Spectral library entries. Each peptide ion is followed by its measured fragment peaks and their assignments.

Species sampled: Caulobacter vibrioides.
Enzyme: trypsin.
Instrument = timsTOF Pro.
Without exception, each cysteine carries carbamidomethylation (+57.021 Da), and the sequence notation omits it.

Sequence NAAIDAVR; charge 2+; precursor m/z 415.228
232.14 | 29;
232.14 | 61;
239.23 | 22;
257.12 | 41 b3;
278.17 | 23 y5-H2O^2;
308.16 | 19;
347.16 | 70;
347.17 | 164;
363.20 | 50;
363.70 | 50;
370.20 | 57 b4;
398.20 | 109;
402.30 | 21;
442.23 | 26 y4-H2O;
444.22 | 28;
445.69 | 24;
460.25 | 419 y4;
460.26 | 100;
499.29 | 19;
541.32 | 23;
546.28 | 23;
556.31 | 27 y5-NH3;
564.28 | 23;
573.33 | 779 y5;
574.31 | 33;
574.37 | 25;
603.30 | 59;
603.32 | 118;
628.33 | 27;
644.33 | 37;
644.37 | 999 y6;
645.38 | 119;
646.36 | 55;
667.26 | 19;
711.23 | 26;
715.41 | 155 y7;
718.44 | 21;
725.39 | 387;
727.40 | 56;
731.40 | 30
Probability correct: 95%